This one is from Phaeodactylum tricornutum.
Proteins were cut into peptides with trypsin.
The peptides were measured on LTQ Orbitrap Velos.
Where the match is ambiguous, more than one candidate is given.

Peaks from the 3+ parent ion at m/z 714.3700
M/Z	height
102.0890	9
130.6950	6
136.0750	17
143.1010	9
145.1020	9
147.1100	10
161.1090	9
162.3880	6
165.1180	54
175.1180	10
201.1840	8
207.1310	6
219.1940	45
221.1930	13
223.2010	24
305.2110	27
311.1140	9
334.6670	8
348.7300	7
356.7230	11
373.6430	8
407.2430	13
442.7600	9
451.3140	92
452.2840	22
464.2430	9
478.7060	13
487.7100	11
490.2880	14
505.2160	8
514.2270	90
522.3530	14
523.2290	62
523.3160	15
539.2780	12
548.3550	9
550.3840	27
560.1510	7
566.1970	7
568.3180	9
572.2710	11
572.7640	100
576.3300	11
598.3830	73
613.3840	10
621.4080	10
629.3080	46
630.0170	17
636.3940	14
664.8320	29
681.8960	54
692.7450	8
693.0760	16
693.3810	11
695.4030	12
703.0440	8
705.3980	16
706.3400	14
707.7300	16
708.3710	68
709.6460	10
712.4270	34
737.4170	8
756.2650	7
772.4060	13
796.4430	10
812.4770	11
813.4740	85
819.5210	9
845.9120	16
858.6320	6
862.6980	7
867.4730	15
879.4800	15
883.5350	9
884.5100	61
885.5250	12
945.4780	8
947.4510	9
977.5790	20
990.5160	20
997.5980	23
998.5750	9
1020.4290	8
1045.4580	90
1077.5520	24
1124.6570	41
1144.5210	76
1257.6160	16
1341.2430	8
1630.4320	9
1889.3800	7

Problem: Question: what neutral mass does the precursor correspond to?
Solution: Mass (neutral) 2140.088 Da, computed as (m/z − 1.00728) × 3.

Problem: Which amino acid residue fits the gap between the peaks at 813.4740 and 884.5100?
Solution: The gap amounts to 71.0360; the matching residue is alanine (A) at residue mass 71.0371.

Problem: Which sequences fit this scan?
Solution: {"(itraq8)-SM(ox)GSTCSAVLATNFK(itraq8)": "99%"}

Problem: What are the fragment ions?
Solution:
451.3140  y1
598.3830  y2
712.4270  y3
356.7230  y3++
813.4740  y4
407.2430  y4++
884.5100  y5
442.7600  y5++
997.5980  y6
539.2780  b2
1045.4580  b8
1144.5210  b9
1257.6160  b10
695.4030  y3-NH3
796.4430  y4-NH3
867.4730  y5-NH3
490.2880  y6-H2O++
708.3710  parent-H2O+++
305.2110  intact tag

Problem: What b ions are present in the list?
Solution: b2, b8, b9 and b10.

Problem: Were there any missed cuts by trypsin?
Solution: Missed cleavages: none.

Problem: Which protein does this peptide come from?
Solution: Nodulation protein E (PTTT1_LOCUS35120, A0A8J9SRF5), residues 150 to 164.